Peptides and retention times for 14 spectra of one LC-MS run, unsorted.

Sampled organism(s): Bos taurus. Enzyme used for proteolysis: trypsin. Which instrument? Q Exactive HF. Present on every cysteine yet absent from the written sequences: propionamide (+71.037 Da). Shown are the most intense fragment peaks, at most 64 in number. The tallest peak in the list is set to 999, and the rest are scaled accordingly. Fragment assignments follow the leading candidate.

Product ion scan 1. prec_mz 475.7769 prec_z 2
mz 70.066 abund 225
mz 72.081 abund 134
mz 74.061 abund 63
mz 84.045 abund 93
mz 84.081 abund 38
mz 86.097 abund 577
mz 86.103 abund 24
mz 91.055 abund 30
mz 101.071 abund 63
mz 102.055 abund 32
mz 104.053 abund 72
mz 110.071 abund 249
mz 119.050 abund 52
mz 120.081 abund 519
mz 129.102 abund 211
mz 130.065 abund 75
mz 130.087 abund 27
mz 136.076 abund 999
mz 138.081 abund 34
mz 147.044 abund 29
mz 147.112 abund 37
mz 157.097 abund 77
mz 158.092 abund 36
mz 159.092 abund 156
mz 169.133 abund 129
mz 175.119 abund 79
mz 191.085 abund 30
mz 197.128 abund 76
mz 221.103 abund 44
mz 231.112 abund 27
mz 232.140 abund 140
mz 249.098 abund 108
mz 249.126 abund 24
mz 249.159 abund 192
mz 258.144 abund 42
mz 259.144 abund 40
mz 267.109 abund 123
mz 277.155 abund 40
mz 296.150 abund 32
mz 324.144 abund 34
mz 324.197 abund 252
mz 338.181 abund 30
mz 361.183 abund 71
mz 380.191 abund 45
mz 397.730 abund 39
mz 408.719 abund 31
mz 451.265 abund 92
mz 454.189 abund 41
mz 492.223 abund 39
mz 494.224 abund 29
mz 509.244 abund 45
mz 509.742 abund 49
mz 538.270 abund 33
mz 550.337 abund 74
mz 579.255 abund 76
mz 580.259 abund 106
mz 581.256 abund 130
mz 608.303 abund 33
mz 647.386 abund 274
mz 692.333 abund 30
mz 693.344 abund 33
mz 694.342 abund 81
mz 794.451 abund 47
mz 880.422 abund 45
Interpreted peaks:
175.12 → y1 +R
338.18 → y2 +Y
451.27 → y3 +L
550.34 → y4 +V
647.39 → y5 +P
324.20 → y5²⁺
794.45 → y6 +F
397.73 → y6²⁺
157.10 → b2 +GV
158.09 → y1-NH3
129.10 → a2
169.13 → internal PV-CO
197.13 → internal PV
249.16 → internal LY-CO
277.16 → internal LY
70.07 → Imm-P
72.08 → Imm-V
86.10 → Imm-L/I
120.08 → Imm-F
136.08 → Imm-Y
Proposed sequence: GVFPVLYR - confident
Recorded at 63.4 min

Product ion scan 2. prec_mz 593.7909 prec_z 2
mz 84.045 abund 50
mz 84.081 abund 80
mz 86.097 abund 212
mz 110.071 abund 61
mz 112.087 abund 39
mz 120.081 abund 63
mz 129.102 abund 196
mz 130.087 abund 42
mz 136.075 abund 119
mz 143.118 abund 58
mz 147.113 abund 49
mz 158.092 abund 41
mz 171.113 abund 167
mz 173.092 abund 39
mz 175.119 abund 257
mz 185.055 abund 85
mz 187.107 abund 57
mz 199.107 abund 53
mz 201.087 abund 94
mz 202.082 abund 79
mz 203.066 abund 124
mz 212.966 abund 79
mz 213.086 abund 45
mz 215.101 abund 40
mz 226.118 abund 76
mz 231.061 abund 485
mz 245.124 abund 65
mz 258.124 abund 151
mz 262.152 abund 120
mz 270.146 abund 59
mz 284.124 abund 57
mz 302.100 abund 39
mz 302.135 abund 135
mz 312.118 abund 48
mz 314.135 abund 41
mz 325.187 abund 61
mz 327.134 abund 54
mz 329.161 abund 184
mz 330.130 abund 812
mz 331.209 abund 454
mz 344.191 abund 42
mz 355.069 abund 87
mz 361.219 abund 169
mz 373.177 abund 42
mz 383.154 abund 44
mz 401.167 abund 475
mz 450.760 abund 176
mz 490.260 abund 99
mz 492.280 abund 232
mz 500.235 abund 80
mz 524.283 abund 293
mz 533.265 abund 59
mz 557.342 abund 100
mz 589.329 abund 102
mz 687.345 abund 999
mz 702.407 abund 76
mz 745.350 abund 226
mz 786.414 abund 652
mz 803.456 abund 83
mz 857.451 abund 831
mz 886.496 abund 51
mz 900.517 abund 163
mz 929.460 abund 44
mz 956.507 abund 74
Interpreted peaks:
175.12 → y1 +R
262.15 → y2 +S
361.22 → y3 +V
524.28 → y4 +Y
687.35 → y5 +Y
786.41 → y6 +V
857.45 → y7 +A
231.06 → b2 +DD
330.13 → b3 +V
401.17 → b4 +A
500.24 → b5 +V
158.09 → y1-NH3
245.12 → y2-NH3
344.19 → y3-NH3
312.12 → b3-H2O
383.15 → b4-H2O
203.07 → a2
302.14 → a3
143.12 → internal VA-CO
171.11 → internal VA
187.11 → internal VS
215.10 → internal DV
327.13 → internal YY
112.09 → Imm-R-NH3
136.08 → Imm-Y
Proposed sequence: DDVAVYYVSR - confident
Recorded at 49.3 min

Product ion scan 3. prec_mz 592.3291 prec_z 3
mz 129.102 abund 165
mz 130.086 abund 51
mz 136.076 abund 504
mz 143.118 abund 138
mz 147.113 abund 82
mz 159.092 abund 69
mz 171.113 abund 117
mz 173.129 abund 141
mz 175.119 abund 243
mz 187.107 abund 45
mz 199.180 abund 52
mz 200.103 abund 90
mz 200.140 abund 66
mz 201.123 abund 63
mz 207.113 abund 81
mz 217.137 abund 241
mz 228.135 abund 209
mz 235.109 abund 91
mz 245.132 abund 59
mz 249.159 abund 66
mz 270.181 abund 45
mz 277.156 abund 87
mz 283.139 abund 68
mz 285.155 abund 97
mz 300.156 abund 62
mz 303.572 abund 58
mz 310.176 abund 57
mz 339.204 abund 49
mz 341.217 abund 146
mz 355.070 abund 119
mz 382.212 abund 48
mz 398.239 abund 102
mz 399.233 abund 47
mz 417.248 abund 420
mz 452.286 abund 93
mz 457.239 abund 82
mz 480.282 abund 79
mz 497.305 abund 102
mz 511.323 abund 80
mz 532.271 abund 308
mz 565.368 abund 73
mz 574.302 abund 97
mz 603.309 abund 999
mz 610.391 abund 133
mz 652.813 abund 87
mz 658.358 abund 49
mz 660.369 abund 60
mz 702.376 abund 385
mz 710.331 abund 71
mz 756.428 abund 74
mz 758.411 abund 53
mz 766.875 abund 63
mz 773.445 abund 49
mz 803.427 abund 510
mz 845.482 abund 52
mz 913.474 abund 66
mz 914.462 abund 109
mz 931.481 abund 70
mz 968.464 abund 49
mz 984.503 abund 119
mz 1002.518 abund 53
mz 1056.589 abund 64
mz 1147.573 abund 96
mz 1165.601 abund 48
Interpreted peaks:
175.12 → y1 +R
417.25 → y3 +IE
532.27 → y4 +D
603.31 → y5 +A
702.38 → y6 +V
803.43 → y7 +T
931.48 → y8 +Q
1002.52 → y9 +A
270.18 → b3 +VGL
497.31 → b5 +NL
610.39 → b6 +L
773.45 → b7 +Y
399.23 → y3-H2O
913.47 → y8-H2O
914.46 → y8-NH3
457.24 → y8-H2O²⁺
984.50 → y9-H2O
1147.57 → y10-H2O
480.28 → b5-NH3
756.43 → b7-NH3
129.10 → a2
143.12 → internal GL-CO
171.11 → internal GL
173.13 → internal TV-CO
200.10 → internal AQ
200.14 → internal LN-CO
201.12 → internal TV
207.11 → internal YA-CO
228.14 → internal LN
235.11 → internal YA
249.16 → internal LY-CO
277.16 → internal LY
285.16 → internal GLN
300.16 → internal ADI
341.22 → internal LNL
398.24 → internal GLNL
136.08 → Imm-Y
Proposed sequence: VGLNLLYAQTVADIER - confident
Recorded at 80.2 min

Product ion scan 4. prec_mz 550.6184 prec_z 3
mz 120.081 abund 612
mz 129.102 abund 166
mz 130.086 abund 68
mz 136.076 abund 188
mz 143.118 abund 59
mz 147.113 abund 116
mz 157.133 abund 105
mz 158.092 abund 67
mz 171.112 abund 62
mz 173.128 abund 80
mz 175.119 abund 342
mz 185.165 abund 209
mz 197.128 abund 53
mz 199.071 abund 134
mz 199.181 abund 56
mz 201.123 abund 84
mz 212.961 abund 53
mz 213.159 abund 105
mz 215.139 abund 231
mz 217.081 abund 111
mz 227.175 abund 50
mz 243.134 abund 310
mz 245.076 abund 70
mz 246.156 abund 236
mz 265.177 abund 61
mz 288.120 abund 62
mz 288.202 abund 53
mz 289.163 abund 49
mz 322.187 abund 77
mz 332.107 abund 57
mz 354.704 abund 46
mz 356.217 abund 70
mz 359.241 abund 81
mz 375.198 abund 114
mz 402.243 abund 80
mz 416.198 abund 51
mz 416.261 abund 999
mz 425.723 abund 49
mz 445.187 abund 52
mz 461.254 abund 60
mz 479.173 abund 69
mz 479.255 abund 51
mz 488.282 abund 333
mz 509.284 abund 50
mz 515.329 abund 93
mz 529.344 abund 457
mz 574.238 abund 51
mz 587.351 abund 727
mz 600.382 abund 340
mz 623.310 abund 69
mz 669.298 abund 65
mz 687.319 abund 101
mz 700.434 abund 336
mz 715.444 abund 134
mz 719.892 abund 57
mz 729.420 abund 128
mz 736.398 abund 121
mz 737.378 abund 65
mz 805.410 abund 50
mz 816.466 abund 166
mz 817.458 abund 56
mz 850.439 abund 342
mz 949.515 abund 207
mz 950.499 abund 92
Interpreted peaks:
175.12 → y1 +R
288.20 → y2 +L
359.24 → y3 +A
416.26 → y4 +G
529.34 → y5 +I
265.18 → y5²⁺
600.38 → y6 +A
729.42 → y7 +E
243.13 → b2 +LE
356.22 → b3 +I
687.32 → b6 +SDE
158.09 → y1-NH3
215.14 → a2
143.12 → internal IG-CO
171.11 → internal IG
173.13 → internal IS-CO
199.07 → internal SE-H2O
201.12 → internal IS
217.08 → internal SE
245.08 → internal DE
288.12 → internal SEA
332.11 → internal SDE
479.17 → internal SDEF
120.08 → Imm-F
Proposed sequence: LEISDEFSEAIGALR - confident
Likely co-fragmented peptide: LLHDSGLNVIVLEAR/3 at m/z 550.32, with b2 227.18, y2 246.16, y3 375.20, y4 488.28, y5 587.35, b6 623.31, y6 700.43, b7 736.40, b8 850.44, b9 949.52
Recorded at 81.7 min

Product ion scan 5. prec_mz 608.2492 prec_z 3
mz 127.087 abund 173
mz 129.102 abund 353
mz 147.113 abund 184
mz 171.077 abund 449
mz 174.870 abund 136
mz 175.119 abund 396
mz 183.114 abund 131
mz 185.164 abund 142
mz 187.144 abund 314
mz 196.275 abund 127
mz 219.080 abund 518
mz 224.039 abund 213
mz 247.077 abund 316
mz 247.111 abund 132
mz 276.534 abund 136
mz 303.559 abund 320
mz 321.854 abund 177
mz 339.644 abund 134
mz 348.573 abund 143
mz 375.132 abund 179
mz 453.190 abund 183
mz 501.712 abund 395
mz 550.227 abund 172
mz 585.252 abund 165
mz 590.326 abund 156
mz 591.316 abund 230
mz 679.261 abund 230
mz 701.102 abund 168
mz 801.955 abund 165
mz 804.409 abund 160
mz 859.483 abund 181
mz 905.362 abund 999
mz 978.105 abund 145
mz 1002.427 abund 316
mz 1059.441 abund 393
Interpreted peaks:
175.12 → y1 +R
550.23 → y4 +MED
679.26 → y5 +E
905.36 → y7 +PE
453.19 → y7²⁺
1002.43 → y8 +P
501.71 → y8²⁺
1059.44 → y9 +G
247.08 → b2 +DM
375.13 → b3 +Q
585.25 → y10-H2O²⁺
219.08 → a2
Proposed sequence: DMQFGGQGPPEEMEDR - confident
Recorded at 51.8 min

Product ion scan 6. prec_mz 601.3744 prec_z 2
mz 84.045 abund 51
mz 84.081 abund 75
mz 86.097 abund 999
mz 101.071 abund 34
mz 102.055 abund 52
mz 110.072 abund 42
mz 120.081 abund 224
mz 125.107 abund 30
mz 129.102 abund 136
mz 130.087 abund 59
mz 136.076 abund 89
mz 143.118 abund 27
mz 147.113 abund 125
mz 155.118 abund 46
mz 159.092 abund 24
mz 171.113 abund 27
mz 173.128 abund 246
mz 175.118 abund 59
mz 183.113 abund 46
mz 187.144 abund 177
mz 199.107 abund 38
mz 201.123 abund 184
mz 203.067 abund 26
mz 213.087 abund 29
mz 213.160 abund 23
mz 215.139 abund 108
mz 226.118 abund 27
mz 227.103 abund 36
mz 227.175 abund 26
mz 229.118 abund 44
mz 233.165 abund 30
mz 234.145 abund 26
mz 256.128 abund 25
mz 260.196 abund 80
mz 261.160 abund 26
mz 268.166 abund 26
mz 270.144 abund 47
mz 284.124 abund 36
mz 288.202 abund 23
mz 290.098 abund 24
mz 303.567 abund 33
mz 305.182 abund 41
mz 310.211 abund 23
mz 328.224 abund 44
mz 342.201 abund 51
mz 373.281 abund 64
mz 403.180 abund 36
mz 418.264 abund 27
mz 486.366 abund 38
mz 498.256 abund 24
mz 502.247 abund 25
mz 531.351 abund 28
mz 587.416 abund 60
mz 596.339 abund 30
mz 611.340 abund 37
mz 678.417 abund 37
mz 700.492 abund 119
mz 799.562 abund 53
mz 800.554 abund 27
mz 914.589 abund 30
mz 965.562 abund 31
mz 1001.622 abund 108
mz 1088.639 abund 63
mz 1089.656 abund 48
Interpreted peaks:
147.11 → y1 +K
260.20 → y2 +I
373.28 → y3 +L
486.37 → y4 +L
587.42 → y5 +T
700.49 → y6 +L
799.56 → y7 +V
914.59 → y8 +D
1001.62 → y9 +S
1088.64 → y10 +S
201.12 → b2 +LS
403.18 → b4 +SD
502.25 → b5 +V
129.10 → y1-H2O
130.09 → y1-NH3
183.11 → b2-H2O
270.14 → b3-H2O
173.13 → a2
203.07 → internal SD
213.16 → internal VL
227.18 → internal LL
290.10 → internal SSD
310.21 → internal LTL-H2O
328.22 → internal LTL
84.08 → Imm-K-NH3
86.10 → Imm-L/I
Proposed sequence: LSSDVLTLLIK - confident
Likely co-fragmented peptide: TLATLNPESSLFIIASK/3 at m/z 602.34, with b2 215.14, y2 234.15, y3 305.18, y4 418.26, y5 531.35, y6 678.42, y9 965.56
Recorded at 81.0 min

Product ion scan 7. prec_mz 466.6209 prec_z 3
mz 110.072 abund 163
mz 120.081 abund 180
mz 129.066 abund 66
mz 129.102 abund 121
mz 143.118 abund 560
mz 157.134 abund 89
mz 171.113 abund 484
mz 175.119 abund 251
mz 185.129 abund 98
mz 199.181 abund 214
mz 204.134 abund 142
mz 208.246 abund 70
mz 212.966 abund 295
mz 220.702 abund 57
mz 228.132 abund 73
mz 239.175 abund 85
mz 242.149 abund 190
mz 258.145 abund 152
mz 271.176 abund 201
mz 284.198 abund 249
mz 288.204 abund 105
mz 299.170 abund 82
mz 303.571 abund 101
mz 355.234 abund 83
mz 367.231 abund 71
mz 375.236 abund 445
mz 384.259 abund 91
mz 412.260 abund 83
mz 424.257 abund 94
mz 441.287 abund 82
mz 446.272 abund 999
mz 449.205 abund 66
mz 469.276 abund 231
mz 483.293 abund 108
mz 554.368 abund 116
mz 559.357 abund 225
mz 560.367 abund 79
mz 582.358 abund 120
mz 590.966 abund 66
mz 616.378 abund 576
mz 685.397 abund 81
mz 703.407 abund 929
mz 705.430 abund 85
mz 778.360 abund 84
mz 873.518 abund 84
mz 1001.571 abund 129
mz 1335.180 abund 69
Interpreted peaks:
175.12 → y1 +R
288.20 → y2 +I
375.24 → y3 +S
446.27 → y4 +A
559.36 → y5 +L
616.38 → y6 +G
703.41 → y7 +S
873.52 → y9 +GI
1001.57 → y11 +GA
171.11 → b2 +VA
284.20 → b3 +I
582.36 → b7
271.18 → y2-NH3
685.40 → y7-H2O
143.12 → a2
554.37 → a7
129.07 → internal GA
157.13 → internal AI-CO
185.13 → internal AI
242.15 → internal IGA
258.15 → internal GIS
299.17 → internal IGAG
355.23 → internal AIIG
Proposed sequence: VAIIGAGISGLASIR - confident
Recorded at 75.8 min

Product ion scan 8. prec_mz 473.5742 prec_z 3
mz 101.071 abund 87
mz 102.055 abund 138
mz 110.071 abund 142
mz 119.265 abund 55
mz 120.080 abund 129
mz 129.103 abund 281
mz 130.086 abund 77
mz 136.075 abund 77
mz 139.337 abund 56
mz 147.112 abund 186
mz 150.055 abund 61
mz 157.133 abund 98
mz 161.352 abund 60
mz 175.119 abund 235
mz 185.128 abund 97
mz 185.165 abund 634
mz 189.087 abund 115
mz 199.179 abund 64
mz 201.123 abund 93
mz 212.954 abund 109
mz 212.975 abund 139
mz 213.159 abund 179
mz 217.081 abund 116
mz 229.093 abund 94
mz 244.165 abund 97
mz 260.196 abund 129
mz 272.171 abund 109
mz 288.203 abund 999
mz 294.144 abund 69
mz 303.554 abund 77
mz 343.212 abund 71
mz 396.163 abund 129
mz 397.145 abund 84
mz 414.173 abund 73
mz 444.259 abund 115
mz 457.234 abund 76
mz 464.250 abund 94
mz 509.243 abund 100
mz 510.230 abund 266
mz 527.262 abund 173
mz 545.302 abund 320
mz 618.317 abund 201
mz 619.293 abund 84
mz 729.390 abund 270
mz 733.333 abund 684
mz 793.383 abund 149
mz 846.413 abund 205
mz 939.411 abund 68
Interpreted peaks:
175.12 → y1 +R
272.17 → y2 +P
343.21 → y3 +A
444.26 → y4 +T
545.30 → y5 +T
793.38 → y7 +TM[Oxidation]
414.17 → b5
527.26 → b6 +L
729.39 → y7-CH4SO
396.16 → b5-H2O
397.15 → b5-NH3
509.24 → b6-H2O
510.23 → b6-NH3
101.07 → a1
229.09 → internal GGN
Proposed sequence: QGGGNLVTM[Oxidation]TTAPR - confident
Recorded at 30.6 min

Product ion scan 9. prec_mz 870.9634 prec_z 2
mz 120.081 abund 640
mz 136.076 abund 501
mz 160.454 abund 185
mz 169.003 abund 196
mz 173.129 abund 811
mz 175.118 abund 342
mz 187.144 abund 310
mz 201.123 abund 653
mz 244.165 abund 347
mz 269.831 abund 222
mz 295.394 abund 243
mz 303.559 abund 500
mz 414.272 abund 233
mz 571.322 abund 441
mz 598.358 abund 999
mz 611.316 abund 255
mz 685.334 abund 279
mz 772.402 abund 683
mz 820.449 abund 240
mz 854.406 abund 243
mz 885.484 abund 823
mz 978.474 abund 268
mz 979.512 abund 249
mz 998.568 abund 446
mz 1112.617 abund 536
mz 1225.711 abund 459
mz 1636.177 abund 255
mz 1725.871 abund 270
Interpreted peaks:
414.27 → y4
598.36 → y6 +PS
772.40 → y7 +C
885.48 → y8 +L
998.57 → y9 +I
1112.62 → y10 +N
1225.71 → y11 +L
820.45 → y15²⁺
201.12 → b2 +TV
173.13 → a2
Proposed sequence: TVEDALNILCPSGPIK - confident
Recorded at 78.7 min

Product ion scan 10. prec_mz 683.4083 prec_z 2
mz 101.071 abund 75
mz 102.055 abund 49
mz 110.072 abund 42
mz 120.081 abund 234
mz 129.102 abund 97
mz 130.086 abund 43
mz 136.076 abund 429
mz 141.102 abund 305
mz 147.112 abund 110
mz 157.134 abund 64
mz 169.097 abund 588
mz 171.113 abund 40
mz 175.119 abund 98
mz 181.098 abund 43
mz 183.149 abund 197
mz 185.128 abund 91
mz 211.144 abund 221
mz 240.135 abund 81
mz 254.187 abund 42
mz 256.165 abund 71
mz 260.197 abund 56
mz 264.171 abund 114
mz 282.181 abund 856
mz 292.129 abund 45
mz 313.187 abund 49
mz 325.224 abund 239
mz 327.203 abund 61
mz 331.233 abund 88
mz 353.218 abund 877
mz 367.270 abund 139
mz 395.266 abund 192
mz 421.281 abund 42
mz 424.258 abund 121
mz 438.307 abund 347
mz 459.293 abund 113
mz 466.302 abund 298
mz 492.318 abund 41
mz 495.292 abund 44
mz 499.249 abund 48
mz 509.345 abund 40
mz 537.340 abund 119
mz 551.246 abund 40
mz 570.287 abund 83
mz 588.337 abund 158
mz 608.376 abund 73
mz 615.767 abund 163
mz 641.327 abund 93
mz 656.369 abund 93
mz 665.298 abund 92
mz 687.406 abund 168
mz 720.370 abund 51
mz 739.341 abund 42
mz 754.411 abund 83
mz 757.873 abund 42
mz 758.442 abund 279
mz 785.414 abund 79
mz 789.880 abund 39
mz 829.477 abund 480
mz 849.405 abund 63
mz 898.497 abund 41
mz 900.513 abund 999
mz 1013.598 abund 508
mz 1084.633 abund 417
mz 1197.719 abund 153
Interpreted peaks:
147.11 → y1 +K
260.20 → y2 +L
331.23 → y3 +A
459.29 → y4 +Q
588.34 → y5 +E
687.41 → y6 +V
758.44 → y7 +A
829.48 → y8 +A
900.51 → y9 +A
1013.60 → y10 +I
1084.63 → y11 +A
1197.72 → y12 +L
169.10 → b2 +AP
282.18 → b3 +L
353.22 → b4 +A
466.30 → b5 +I
537.34 → b6 +A
608.38 → b7 +A
129.10 → y1-H2O
130.09 → y1-NH3
264.17 → b3-H2O
141.10 → a2
254.19 → a3
325.22 → a4
438.31 → a5
509.35 → a6
157.13 → internal LA-CO
171.11 → internal AV
183.15 → internal PL-CO
185.13 → internal LA
211.14 → internal PL
256.17 → internal AIA
313.19 → internal QAL
327.20 → internal AIAA
395.27 → internal PLAI
101.07 → Imm-Q
102.06 → Imm-E
Proposed sequence: APLAIAAAVEQALK - confident
Recorded at 83.3 min

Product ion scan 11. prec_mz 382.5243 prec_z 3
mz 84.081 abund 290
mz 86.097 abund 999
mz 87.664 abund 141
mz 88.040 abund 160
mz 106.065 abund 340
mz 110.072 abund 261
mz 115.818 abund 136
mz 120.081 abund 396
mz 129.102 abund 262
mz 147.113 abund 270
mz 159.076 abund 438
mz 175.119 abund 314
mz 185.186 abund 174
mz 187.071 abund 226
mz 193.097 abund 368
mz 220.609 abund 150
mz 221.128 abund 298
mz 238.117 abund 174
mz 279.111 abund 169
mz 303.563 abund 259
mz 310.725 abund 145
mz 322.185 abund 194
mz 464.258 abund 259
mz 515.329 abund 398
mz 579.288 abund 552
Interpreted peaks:
175.12 → y1 +R
322.19 → y2 +F
464.26 → y4 +AA
579.29 → y5 +D
187.07 → b2 +DA
88.04 → a1
159.08 → a2
120.08 → Imm-F
Proposed sequence: DAPSPVDAAFR - confident
Recorded at 51.3 min

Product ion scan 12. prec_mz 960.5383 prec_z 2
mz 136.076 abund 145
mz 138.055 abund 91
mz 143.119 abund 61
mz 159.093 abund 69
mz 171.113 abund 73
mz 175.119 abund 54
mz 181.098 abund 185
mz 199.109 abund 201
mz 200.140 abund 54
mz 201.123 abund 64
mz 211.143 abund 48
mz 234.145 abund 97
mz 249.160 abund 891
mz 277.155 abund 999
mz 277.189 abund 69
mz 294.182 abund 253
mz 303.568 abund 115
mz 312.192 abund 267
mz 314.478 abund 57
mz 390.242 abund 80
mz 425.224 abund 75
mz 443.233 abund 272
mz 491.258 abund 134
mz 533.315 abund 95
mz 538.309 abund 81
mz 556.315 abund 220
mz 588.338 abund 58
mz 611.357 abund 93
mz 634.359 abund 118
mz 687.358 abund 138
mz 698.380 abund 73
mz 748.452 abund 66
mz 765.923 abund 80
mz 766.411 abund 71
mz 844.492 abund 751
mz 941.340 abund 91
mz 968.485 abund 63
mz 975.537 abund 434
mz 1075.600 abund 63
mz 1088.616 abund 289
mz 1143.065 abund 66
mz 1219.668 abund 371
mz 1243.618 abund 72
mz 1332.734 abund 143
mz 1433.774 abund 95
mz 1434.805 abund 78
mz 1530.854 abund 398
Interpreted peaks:
234.15 → y2 +SK
533.32 → y4 +WL
634.36 → y5 +T
844.49 → y7 +PL
975.54 → y8 +M
1088.62 → y9 +L
1219.67 → y10 +M
1332.73 → y11 +I
1433.77 → y12 +T
1530.85 → y13 +P
765.92 → y13²⁺
277.16 → b2 +YI
390.24 → b3 +I
588.34 → b5 +PT
249.16 → a2
171.11 → internal PT-CO
181.10 → internal PT-H2O
199.11 → internal PT
201.12 → internal LS
211.14 → internal IP
294.18 → internal IPT-H2O
312.19 → internal IPT
443.23 → internal PTIM
556.32 → internal PTIML
611.36 → internal PLTWL
687.36 → internal PTIMLM
136.08 → Imm-Y
159.09 → Imm-W
Proposed sequence: YIIPTIMLMPLTWLSK - confident
Recorded at 90.2 min

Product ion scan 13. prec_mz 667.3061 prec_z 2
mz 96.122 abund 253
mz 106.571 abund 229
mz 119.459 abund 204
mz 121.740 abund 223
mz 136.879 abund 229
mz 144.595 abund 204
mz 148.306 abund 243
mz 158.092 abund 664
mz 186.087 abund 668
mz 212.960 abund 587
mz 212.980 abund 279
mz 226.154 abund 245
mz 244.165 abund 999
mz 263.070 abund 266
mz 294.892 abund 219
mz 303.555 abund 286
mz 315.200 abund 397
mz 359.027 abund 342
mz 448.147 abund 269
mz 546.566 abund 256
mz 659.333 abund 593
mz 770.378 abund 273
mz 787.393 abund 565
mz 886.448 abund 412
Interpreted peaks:
244.17 → y2 +PK
315.20 → y3 +A
659.33 → y6 +SQE
787.39 → y7 +Q
886.45 → y8 +V
186.09 → b2 +NA
448.15 → b4 +DM[Oxidation]
226.15 → y2-H2O
770.38 → y7-NH3
158.09 → a2
263.07 → internal DM[Oxidation]
Proposed sequence: NADM[Oxidation]VQSQEAPK - confident
Recorded at 14.7 min

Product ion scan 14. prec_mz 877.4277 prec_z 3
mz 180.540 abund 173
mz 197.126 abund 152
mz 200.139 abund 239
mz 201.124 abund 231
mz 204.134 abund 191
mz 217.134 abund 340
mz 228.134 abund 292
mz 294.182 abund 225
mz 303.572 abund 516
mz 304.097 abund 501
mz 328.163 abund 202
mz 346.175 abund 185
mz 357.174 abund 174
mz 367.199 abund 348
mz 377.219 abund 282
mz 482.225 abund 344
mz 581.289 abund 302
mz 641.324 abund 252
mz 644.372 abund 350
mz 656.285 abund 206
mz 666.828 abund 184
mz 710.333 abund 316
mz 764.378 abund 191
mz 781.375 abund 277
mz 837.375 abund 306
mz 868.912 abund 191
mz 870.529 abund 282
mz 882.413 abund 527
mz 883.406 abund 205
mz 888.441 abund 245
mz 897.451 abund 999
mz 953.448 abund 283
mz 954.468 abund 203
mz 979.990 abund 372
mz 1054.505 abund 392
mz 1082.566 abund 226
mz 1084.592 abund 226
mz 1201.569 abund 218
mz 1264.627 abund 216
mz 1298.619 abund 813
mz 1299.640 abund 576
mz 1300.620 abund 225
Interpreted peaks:
204.13 → y2 +GK
367.20 → y3 +Y
482.23 → y4 +D
581.29 → y5 +V
710.33 → y6 +E
781.38 → y7 +A
882.41 → y8 +T
953.45 → y9 +A
1054.51 → y10 +T
1201.57 → y11 +F
1298.62 → y12 +P
897.45 → y17²⁺
304.10 → b3 +GMD
837.38 → b8
888.44 → y17-H2O²⁺
197.13 → internal PV
201.12 → internal LS
294.18 → internal PPV
328.16 → internal TPF-H2O
346.18 → internal TPF
Proposed sequence: GMDLSGIYPPVTTPFTATAEVDYGK - confident
Recorded at 82.1 min